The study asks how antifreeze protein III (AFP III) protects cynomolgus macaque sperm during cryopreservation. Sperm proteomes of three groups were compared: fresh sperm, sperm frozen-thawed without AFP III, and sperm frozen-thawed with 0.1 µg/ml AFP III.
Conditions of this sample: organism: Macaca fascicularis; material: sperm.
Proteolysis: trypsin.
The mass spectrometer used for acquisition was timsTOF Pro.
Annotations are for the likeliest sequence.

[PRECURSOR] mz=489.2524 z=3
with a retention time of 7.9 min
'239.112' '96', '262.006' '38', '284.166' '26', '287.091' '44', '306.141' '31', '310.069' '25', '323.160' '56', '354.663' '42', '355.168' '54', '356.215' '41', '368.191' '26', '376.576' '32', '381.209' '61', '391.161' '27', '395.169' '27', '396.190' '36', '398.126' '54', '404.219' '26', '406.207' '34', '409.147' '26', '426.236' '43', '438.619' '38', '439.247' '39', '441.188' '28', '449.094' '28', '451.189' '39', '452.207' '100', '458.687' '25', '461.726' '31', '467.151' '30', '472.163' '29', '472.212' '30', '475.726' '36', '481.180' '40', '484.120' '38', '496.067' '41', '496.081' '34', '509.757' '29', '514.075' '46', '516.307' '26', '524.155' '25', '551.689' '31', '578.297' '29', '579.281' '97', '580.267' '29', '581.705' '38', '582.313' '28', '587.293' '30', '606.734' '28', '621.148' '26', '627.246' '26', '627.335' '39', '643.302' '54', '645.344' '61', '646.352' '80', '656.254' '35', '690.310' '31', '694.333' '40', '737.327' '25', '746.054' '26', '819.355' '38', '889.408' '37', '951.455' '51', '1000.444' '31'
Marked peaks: no assignments
Candidate: unidentified